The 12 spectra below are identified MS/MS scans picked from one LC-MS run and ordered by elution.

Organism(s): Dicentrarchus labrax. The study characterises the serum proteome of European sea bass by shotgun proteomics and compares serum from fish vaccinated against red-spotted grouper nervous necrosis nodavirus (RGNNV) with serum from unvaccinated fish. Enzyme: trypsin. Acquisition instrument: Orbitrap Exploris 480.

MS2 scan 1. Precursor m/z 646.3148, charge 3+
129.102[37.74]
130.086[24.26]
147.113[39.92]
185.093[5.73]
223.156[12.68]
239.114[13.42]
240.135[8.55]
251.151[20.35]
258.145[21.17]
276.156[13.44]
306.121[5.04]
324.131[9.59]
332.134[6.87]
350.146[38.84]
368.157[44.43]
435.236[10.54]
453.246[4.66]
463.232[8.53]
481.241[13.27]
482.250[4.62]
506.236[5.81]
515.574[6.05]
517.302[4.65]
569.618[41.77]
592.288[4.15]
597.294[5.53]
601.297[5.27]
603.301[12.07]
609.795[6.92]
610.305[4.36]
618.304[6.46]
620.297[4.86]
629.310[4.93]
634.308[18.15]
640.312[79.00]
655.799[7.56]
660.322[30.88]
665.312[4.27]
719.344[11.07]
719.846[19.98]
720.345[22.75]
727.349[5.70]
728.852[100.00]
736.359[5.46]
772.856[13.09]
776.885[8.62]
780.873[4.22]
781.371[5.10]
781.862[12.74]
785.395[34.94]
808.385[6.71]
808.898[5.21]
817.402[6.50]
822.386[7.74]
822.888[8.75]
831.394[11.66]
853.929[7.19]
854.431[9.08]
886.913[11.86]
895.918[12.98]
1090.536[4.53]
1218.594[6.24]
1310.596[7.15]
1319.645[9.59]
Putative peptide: ETHIHTQSQRPSC(+57.02)VEK (prob. 99%)
Modifications: carbamidomethylation on C13 | Intensity explained: 82% | Cleavages seen: 11 of 15 | Observed mass: 1935.923 Da
Peak annotations: 728.852 [y12^2]; 640.312 [parent-H2O^3]; 368.157 [b3]; 569.618 [y14^3]; 147.113 [y1]; 350.146 [b3-H2O]; 129.102 [y1-H2O]; 785.395 [y13^2]; 660.322 [y11^2]; 130.086 [y1-NH3]; 720.345 [y12-NH3^2]; 258.145 [y2-H2O]; 251.151 [int HI]; 719.846 [y12-H2O^2]; 276.156 [y2]; 239.114 [int TH]; 481.241 [b4]; 772.856 [b13-H2O^2]; 895.918 [b15^2]; 781.862 [b13^2]; 223.156 [int HI-CO]; 603.301 [y15^3]; 886.913 [b15-H2O^2]; 831.394 [b14^2]; 719.344 [b6]; 1319.645 [y11]; 854.431 [y14^2 M+1]; 822.888 [b14-NH3^2]; 776.885 [y13-NH3^2]; 463.232 [b4-H2O]; 822.386 [b14-H2O^2]; 853.929 [y14^2]; 618.304 [b5]; 1218.594 [b10]; 185.093 [int PS]; 601.297 [b10-NH3^2]; 453.246 [a4]; 1090.536 [y9]

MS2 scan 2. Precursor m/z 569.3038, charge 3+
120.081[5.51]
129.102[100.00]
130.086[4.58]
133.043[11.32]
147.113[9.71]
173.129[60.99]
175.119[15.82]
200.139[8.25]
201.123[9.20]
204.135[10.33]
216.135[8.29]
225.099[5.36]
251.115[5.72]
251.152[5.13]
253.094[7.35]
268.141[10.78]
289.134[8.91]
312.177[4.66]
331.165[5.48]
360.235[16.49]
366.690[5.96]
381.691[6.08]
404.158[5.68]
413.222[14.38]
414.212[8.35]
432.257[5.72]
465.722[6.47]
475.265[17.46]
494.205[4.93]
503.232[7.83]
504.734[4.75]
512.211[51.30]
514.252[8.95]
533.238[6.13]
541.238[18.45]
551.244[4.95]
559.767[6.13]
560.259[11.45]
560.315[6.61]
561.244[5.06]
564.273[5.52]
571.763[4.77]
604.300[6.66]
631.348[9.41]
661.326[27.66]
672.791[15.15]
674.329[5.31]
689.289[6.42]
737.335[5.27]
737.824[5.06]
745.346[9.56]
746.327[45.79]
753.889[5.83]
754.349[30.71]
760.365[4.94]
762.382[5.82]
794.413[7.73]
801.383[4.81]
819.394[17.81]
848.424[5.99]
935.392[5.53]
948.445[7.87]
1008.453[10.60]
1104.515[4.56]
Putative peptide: AKEQAKQQYAQAVSR (prob. 90%)
Modifications: none | Intensity explained: 8% | Cleavages seen: 6 of 14 | Observed mass: 1704.890 Da
Peak annotations: 175.119 [y1]; 631.348 [y6]; 200.139 [b2]; 794.413 [y7]; 560.315 [y5]; 753.889 [y13^2]; 432.257 [y4]

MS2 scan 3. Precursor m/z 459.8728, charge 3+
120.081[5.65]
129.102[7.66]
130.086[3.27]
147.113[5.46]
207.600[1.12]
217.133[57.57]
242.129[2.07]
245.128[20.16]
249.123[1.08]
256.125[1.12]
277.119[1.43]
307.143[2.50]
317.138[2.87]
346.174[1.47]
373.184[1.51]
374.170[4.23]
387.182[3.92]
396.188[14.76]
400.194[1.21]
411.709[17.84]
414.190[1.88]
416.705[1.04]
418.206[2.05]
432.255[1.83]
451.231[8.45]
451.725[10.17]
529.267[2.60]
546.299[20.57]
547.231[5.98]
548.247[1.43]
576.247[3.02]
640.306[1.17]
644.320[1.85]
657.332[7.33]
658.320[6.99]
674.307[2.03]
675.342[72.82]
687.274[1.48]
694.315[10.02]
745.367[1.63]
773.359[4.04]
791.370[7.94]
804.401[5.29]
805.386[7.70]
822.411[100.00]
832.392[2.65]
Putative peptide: C(+57.02)RPPYQGPDC(+57.02)K (prob. 90%)
Modifications: carbamidomethylation on C1 and carbamidomethylation on C10 | Intensity explained: 7% | Cleavages seen: 7 of 10 | Observed mass: 1376.597 Da
Peak annotations: 129.102 [y1-H2O]; 147.113 [y1]; 130.086 [y1-NH3]; 576.247 [y5]; 317.138 [b2]; 307.143 [y2]; 674.307 [b5]; 414.190 [b3]; 687.274 [y6-NH3]; 256.125 [b4^2]; 207.600 [b3^2]

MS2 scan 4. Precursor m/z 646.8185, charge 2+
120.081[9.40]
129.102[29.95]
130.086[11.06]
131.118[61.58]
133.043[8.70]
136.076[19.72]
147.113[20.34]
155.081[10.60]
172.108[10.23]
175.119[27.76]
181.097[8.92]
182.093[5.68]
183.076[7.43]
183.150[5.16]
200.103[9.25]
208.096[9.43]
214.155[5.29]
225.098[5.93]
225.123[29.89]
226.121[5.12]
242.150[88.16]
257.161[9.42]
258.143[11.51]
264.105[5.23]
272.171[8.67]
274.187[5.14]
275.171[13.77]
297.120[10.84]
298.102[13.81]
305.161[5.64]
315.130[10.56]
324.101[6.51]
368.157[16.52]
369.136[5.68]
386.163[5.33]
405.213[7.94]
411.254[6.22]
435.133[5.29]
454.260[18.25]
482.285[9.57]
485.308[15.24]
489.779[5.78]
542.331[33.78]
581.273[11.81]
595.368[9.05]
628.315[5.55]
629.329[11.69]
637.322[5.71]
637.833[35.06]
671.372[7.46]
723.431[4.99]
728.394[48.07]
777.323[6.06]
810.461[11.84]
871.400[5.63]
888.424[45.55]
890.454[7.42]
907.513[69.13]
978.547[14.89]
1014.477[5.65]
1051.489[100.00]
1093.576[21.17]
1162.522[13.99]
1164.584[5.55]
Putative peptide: LQYC(+57.02)GEGPIQK (prob. 99%)
Modifications: carbamidomethylation on C4 | Intensity explained: 52% | Cleavages seen: 8 of 10 | Observed mass: 1291.622 Da
Peak annotations: 1051.489 [y9]; 242.150 [b2]; 728.394 [y7]; 888.424 [y8]; 542.331 [y5]; 129.102 [y1-H2O]; 225.123 [b2-NH3]; 147.113 [y1]; 136.076 [Imm-Y]; 485.308 [y4]; 1162.522 [y10-NH3]; 275.171 [y2]; 581.273 [y10-H2O^2]; 258.143 [y2-NH3]; 130.086 [y1-NH3]; 155.081 [int GP]; 257.161 [y2-H2O]; 133.043 [Imm-C(cam)]; 405.213 [b3]; 671.372 [y6]; 324.101 [int YC(+57.02)]; 871.400 [y8-NH3]; 214.155 [a2]

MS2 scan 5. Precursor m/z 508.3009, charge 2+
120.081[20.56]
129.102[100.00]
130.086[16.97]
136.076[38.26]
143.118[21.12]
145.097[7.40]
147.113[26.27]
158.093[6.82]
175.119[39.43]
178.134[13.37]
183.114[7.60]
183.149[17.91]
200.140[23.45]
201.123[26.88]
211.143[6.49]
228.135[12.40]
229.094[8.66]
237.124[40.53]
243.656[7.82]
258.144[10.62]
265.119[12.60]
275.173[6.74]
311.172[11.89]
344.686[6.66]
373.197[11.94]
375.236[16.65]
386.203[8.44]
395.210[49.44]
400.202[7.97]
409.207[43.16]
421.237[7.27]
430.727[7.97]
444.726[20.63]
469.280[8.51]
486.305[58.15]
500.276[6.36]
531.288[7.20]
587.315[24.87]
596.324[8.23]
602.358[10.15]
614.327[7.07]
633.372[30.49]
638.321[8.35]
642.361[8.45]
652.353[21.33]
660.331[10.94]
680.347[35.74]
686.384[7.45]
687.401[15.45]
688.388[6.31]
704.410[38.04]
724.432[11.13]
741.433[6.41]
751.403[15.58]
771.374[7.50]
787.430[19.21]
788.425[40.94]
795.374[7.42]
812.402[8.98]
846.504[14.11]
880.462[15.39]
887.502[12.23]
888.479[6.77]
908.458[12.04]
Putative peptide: KVWDIVQK (prob. 90%)
Modifications: none | Intensity explained: 22% | Cleavages seen: 6 of 7 | Observed mass: 1014.587 Da
Peak annotations: 129.102 [y1-H2O]; 788.425 [y6]; 147.113 [y1]; 130.086 [y1-NH3]; 887.502 [y7]; 258.144 [y2-NH3]; 602.358 [y5]; 642.361 [b5]; 386.203 [y6-NH3^2]; 275.173 [y2]; 211.143 [b2-NH3]; 741.433 [b6]

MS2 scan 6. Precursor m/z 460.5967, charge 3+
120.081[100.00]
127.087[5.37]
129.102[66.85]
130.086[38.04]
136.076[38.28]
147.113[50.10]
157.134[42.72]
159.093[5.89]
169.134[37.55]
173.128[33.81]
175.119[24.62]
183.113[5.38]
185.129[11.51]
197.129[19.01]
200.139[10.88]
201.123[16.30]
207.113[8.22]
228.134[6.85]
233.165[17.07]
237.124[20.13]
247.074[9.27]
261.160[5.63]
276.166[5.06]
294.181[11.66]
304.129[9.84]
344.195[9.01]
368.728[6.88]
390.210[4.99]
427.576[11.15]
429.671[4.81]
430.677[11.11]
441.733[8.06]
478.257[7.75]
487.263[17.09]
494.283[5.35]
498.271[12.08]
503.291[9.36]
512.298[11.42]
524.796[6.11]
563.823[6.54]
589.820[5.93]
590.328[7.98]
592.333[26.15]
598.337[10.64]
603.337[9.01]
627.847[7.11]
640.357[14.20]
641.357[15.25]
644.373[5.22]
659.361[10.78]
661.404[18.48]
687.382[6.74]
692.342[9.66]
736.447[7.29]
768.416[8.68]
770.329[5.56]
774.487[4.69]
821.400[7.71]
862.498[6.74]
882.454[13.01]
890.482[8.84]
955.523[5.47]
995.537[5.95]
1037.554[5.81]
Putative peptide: ALSLLNQHLNTR (prob. 99%)
Modifications: none | Intensity explained: 20% | Cleavages seen: 9 of 11 | Observed mass: 1378.768 Da
Peak annotations: 157.134 [a2]; 175.119 [y1]; 640.357 [y5]; 882.454 [y7]; 498.271 [y8^2]; 185.129 [b2]; 598.337 [y10^2]; 503.291 [y4]; 603.337 [b11^2]; 768.416 [y6]; 441.733 [y7^2]; 590.328 [y10-NH3^2 M+1]; 995.537 [y8]; 589.820 [y10-NH3^2]; 276.166 [y2]; 390.210 [y3]

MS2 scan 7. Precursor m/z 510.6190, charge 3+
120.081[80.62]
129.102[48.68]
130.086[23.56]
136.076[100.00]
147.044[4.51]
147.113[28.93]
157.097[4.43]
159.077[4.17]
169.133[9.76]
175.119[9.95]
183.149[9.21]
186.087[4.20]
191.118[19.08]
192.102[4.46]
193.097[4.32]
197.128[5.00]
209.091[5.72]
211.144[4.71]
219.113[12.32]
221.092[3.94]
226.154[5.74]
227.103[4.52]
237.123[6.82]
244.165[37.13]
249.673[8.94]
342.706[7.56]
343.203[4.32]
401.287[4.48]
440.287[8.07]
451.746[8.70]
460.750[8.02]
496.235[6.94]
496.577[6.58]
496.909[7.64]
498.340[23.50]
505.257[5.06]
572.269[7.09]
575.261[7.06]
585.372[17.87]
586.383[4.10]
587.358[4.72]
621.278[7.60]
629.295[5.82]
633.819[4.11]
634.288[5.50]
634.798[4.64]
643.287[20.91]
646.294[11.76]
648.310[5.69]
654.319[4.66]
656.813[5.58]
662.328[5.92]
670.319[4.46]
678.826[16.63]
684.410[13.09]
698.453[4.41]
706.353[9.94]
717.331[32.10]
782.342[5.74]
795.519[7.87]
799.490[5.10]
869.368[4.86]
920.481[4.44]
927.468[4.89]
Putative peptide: EPGATHAAPLSPILR (prob. 99%)
Modifications: none | Intensity explained: 17% | Cleavages seen: 6 of 14 | Observed mass: 1528.835 Da
Peak annotations: 717.331 [b8-H2O]; 498.340 [y4]; 585.372 [y5]; 646.294 [b7-H2O]; 175.119 [y1]; 249.673 [y4^2]; 575.261 [b6-H2O]; 209.091 [b2-H2O]; 927.468 [b10-H2O]; 227.103 [b2]; 401.287 [y3]; 698.453 [y6]

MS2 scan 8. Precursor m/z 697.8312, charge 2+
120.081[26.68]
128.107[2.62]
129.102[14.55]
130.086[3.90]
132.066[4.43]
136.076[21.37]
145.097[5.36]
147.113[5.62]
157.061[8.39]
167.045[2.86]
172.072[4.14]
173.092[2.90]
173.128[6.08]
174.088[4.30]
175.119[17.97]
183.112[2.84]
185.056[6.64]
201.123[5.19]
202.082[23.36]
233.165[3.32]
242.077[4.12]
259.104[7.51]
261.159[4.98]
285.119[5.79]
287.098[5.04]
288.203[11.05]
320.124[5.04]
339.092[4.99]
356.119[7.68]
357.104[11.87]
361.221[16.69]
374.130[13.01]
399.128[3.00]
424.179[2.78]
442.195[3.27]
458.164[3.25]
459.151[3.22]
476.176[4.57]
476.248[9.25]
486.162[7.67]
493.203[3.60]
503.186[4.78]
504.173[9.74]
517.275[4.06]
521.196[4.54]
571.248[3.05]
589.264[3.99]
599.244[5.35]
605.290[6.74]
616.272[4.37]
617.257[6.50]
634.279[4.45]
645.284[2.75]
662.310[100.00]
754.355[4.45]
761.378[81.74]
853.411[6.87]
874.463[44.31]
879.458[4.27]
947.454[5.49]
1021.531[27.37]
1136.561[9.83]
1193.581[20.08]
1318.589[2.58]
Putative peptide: SNGDFLVGEDSVR (prob. 99%)
Modifications: none | Intensity explained: 74% | Cleavages seen: 10 of 12 | Observed mass: 1393.648 Da
Peak annotations: 662.310 [y6]; 761.378 [y7]; 874.463 [y8]; 1021.531 [y9]; 120.081 [Imm-F]; 202.082 [b2]; 1193.581 [y11]; 175.119 [y1]; 361.221 [y3]; 374.130 [b4]; 357.104 [b4-NH3]; 1136.561 [y10]; 504.173 [b5-NH3]; 476.248 [y4]; 356.119 [b4-H2O]; 259.104 [b3]; 605.290 [y5]; 185.056 [b2-NH3]; 617.257 [b6-NH3]; 287.098 [int NGD]; 320.124 [int GDF]; 261.159 [int FL]; 503.186 [b5-H2O]; 521.196 [b5]; 634.279 [b6]; 616.272 [b6-H2O]; 174.088 [a2]; 172.072 [int NG]; 242.077 [b3-NH3]; 493.203 [a5]; 233.165 [int FL-CO]; 645.284 [y6-NH3]

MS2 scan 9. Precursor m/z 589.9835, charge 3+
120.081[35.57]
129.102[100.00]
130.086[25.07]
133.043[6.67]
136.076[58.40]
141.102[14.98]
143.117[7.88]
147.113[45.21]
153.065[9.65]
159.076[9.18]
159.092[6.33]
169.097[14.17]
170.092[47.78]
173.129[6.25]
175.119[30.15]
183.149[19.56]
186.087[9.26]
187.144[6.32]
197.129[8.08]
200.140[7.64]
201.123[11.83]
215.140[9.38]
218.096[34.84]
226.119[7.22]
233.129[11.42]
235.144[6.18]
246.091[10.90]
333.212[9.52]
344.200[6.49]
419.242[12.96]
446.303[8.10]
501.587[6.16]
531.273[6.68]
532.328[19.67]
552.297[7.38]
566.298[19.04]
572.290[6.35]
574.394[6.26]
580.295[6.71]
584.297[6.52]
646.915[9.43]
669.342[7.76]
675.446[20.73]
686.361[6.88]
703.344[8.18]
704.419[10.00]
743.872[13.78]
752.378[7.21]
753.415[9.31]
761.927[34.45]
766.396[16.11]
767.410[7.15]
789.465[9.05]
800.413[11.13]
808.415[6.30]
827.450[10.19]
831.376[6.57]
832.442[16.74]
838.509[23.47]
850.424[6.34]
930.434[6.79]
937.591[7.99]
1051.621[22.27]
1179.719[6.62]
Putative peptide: NMDDIKNVYTKLSVK (prob. 99%)
Modifications: none | Intensity explained: 48% | Cleavages seen: 12 of 14 | Observed mass: 1766.929 Da
Peak annotations: 129.102 [y1-H2O]; 136.076 [Imm-Y]; 147.113 [y1]; 218.096 [a2]; 761.927 [y13^2]; 130.086 [y1-NH3]; 838.509 [y7]; 1051.621 [y9]; 675.446 [y6]; 246.091 [b2]; 827.450 [y14^2]; 704.419 [y12^2]; 333.212 [y3]; 215.140 [y4-NH3^2]; 753.415 [y13-NH3^2]; 446.303 [y4]; 930.434 [b8]; 1179.719 [y10]; 831.376 [b7]; 584.297 [parent-NH3^3]; 574.394 [y5]

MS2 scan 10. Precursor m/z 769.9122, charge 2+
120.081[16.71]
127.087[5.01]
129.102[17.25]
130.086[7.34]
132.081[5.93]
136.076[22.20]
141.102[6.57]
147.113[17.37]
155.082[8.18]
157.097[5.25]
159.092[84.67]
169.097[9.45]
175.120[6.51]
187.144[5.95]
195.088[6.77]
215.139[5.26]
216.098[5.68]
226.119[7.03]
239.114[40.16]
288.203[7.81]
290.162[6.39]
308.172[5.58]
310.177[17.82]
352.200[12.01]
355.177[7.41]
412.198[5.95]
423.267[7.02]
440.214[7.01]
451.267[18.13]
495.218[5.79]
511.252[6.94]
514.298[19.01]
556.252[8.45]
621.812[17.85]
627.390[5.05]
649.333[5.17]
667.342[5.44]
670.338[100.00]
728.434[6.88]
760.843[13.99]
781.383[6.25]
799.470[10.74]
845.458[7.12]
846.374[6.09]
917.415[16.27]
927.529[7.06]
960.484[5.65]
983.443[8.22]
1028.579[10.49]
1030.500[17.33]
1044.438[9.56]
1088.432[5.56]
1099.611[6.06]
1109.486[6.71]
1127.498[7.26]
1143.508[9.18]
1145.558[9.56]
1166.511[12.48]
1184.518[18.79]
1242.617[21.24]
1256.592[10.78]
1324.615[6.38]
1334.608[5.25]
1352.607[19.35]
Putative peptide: (-17.03)-QLSQATQATLPELR (prob. 90%)
Modifications: cyclisation to pyroglutamate on the N-terminus | Intensity explained: 11% | Cleavages seen: 9 of 13 | Observed mass: 1537.810 Da
Peak annotations: 514.298 [y4]; 799.470 [y7]; 1028.579 [y9]; 288.203 [y2]; 927.529 [y8]; 440.214 [b4]; 511.252 [b5]; 728.434 [y6]; 175.120 [y1]; 1099.611 [y10]; 627.390 [y5]

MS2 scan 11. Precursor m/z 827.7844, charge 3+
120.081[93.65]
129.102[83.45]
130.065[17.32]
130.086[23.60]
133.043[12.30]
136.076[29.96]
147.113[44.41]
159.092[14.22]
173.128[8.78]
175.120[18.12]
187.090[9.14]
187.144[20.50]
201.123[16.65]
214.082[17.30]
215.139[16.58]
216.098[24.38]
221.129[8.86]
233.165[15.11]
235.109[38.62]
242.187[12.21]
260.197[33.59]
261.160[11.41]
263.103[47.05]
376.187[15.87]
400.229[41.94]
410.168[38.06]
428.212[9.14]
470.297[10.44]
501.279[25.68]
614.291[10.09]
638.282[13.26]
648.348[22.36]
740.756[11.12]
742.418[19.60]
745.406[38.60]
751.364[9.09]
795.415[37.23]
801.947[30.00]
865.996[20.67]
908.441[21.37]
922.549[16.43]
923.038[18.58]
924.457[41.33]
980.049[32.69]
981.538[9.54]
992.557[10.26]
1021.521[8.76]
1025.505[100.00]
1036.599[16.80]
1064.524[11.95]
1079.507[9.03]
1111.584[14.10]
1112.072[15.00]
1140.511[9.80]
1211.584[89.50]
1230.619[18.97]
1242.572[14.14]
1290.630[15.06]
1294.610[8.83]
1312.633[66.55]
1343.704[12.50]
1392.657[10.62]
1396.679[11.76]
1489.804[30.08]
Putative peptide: DFFIDLKLPYSAVRGEQLEIK (prob. 90%)
Modifications: none | Intensity explained: 45% | Cleavages seen: 9 of 20 | Observed mass: 2480.331 Da
Peak annotations: 120.081 [Imm-F]; 129.102 [y1-H2O]; 263.103 [b2]; 147.113 [y1]; 235.109 [a2]; 745.406 [y13^2]; 410.168 [b3]; 260.197 [y2]; 980.049 [y17^2]; 1489.804 [y13]; 801.947 [y14^2]; 136.076 [Imm-Y]; 130.086 [y1-NH3]; 865.996 [y15^2]; 1036.599 [y18^2]; 922.549 [y16^2]; 376.187 [int FID]; 1111.584 [b19^2]; 638.282 [b5]; 242.187 [y2-H2O]; 470.297 [int IDLK]; 992.557 [b8]; 428.212 [int GEQL]; 751.364 [b6]

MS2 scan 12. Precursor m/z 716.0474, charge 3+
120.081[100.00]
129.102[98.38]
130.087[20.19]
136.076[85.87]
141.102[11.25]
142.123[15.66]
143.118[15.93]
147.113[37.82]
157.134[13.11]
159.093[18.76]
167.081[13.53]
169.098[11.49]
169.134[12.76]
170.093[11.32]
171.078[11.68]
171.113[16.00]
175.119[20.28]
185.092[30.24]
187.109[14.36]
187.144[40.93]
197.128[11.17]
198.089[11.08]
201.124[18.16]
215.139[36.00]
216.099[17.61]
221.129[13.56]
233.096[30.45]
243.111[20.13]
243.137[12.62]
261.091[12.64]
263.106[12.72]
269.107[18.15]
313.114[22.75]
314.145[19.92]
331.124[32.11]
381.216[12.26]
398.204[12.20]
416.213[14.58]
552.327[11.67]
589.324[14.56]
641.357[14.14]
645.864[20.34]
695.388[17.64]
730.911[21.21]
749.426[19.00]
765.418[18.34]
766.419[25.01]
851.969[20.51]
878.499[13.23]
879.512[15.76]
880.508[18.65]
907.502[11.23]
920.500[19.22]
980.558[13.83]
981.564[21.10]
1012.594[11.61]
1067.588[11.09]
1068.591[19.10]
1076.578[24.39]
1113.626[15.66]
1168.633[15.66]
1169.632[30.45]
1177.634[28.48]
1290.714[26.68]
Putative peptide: GGTDINQAVLTGVEM(+15.99)LLKDR (prob. 98%)
Modifications: oxidation on M15 | Intensity explained: 24% | Cleavages seen: 10 of 19 | Observed mass: 2145.120 Da
Peak annotations: 331.124 [b4]; 1177.634 [y10]; 1290.714 [y11]; 1076.578 [y9]; 313.114 [b4-H2O]; 730.911 [y13^2]; 851.969 [y15^2]; 645.864 [y11^2]; 175.119 [y1]; 314.145 [int NQA]; 920.500 [y7]; 695.388 [y12^2]; 216.099 [b3]; 1113.626 [y10-CH4SO]; 589.324 [y10^2]; 198.089 [b3-H2O]